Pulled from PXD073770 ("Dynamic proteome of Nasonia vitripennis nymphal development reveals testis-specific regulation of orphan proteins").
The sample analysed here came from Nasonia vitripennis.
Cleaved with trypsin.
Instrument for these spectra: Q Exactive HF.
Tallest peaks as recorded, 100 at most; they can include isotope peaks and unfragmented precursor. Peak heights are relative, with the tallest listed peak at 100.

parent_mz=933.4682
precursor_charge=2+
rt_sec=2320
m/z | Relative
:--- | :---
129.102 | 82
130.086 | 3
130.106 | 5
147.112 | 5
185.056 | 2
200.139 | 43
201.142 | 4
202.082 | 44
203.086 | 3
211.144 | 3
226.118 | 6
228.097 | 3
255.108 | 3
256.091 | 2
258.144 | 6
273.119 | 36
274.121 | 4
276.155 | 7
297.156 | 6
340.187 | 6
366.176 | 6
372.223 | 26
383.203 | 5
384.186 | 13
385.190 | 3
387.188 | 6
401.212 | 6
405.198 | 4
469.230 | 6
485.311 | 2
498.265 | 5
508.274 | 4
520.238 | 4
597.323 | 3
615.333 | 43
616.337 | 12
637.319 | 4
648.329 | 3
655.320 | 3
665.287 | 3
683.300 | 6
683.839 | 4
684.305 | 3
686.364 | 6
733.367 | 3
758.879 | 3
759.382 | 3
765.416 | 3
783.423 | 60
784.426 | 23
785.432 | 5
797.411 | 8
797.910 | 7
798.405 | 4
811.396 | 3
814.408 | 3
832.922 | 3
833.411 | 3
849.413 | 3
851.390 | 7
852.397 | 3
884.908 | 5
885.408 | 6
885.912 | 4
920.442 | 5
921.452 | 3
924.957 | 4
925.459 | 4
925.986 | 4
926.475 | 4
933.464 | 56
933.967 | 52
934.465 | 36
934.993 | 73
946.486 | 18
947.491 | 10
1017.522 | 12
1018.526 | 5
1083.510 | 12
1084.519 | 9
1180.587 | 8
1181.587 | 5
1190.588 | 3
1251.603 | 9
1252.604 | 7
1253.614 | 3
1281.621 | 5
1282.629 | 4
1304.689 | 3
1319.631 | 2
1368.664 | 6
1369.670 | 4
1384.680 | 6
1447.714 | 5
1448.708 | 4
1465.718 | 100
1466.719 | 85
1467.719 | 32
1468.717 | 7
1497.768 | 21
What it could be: {"SNAKPSTYAYPAPLEEK": "very high, 99%"}
Modifications: none
Calculated mass: 1864.9207 Da
Explained intensity: 82%
Source protein: 26S proteasome non-ATPase regulatory subunit 1 (100114985, A0A7M7LUF2)
Position in protein: 822-838
Peak labels: 129.102 = y1-H2O; 130.086 = y1-NH3; 130.106 = y1-H2O 13C; 147.112 = y1; 185.056 = b2-NH3; 200.139 = int AK; 201.142 = int AK 13C; 202.082 = b2; 203.086 = b2 13C; 211.144 = int PL; 255.108 = b3-H2O; 256.091 = b3-NH3; 258.144 = y2-H2O; 273.119 = b3; 274.121 = b3 13C; 276.155 = y2; 340.187 = int PLE; 383.203 = b4-H2O; 384.186 = b4-NH3; 385.190 = b4-NH3 13C; 387.188 = y3-H2O; 401.212 = b4; 405.198 = y3; 469.230 = int PLEE; 498.265 = b5; 508.274 = int PAPLE; 520.238 = int PSTYA; 597.323 = y5-H2O; 615.333 = y5; 616.337 = y5 13C; 637.319 = int PAPLEE; 683.300 = int PSTYAY; 684.305 = int PSTYAY 13C; 686.364 = y6; 733.367 = y13²⁺; 765.416 = y7-H2O; 783.423 = y7; 784.426 = y7 13C; 785.432 = y7 13C2; 797.411 = y14²⁺; 797.910 = y14²⁺ 13C; 798.405 = y14²⁺ 13C2; 832.922 = y15²⁺; 849.413 = b8; 920.442 = b9; 921.452 = b9 13C; 924.957 = prec-NH3²⁺; 925.459 = prec-NH3²⁺ 13C; 933.464 = prec²⁺; 933.967 = prec²⁺ 13C; 934.465 = prec²⁺ 13C2; 946.486 = y8; 947.491 = y8 13C; 1017.522 = y9; 1018.526 = y9 13C; 1083.510 = b10; 1084.519 = b10 13C; 1180.587 = y10; 1181.587 = y10 13C; 1251.603 = b12; 1252.604 = b12 13C; 1253.614 = b12 13C2; 1281.621 = y11; 1282.629 = y11 13C; 1368.664 = y12; 1369.670 = y12 13C; 1447.714 = y13-H2O; 1448.708 = y13-H2O 13C; 1465.718 = y13; 1466.719 = y13 13C; 1467.719 = y13 13C2; 1468.717 = y13 13C3